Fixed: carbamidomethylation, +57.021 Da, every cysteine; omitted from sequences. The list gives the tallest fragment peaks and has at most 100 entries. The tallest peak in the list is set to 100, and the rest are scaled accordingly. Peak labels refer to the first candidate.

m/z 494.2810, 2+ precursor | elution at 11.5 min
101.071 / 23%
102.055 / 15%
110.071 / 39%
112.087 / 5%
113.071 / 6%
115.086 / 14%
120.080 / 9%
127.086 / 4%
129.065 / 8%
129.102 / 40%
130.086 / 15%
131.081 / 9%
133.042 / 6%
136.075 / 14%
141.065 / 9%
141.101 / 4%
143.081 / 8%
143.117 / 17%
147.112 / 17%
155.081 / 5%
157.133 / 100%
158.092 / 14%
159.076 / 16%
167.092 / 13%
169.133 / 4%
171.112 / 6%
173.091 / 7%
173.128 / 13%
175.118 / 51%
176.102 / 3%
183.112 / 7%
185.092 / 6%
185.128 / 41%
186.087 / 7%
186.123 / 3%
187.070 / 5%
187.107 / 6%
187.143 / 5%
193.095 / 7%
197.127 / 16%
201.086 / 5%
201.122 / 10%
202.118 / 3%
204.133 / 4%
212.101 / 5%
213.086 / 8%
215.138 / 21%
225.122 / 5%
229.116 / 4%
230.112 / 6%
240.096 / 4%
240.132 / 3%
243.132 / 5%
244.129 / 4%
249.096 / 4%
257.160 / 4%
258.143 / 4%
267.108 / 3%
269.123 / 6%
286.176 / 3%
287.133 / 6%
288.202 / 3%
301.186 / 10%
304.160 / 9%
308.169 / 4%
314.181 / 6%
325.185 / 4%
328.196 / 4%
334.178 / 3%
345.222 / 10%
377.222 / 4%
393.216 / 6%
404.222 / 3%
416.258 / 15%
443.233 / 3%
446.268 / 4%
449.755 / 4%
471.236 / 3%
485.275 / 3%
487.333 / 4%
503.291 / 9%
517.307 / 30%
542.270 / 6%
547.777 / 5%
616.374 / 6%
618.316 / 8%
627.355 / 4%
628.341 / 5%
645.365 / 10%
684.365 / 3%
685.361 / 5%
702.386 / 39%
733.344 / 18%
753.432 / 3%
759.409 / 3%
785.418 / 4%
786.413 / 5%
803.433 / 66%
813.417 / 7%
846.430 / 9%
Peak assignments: 175.118 y1, 288.202 y2, 345.222 y3, 416.258 y4, 517.307 y5, 645.365 y6, 702.386 y7, 803.433 y8, 185.128 b2, 286.176 b3, 158.092 y1-NH3, 328.196 y3-NH3, 627.355 y6-H2O, 628.341 y6-NH3, 314.181 y6-H2O^2, 685.361 y7-NH3, 785.418 y8-H2O, 786.413 y8-NH3, 393.216 y8-H2O^2, 449.755 y9-H2O^2, 325.185 b4-H2O, 157.133 a2, 485.275 parent-H2O^2, 129.065 int(AG), 131.081 int(TG-CO), 141.065 int(TG-H2O), 143.117 int(GI-CO), 155.081 int(TA-H2O), 159.076 int(TG), 171.112 int(GI), 173.091 int(TA), 186.087 int(GQ), 187.143 int(LT-CO), 197.127 int(LT-H2O), 202.118 int(QT-CO), 212.101 int(QT-H2O), 215.138 int(LT), 230.112 int(QT), 269.123 int(TGQ-H2O), 287.133 int(TGQ), 101.071 immonium Q, 112.087 immonium R-NH3
Potential peptides: {"ALTGQTAGIR": "almost certain, 99%"}
Modified residues: none | Calculated mass: 986.5509 Da | Precursor mass error: -3.5 ppm | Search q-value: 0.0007

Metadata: The peptides result from digestion with trypsin. Fragmentation: HCD; instrument: Q Exactive HF.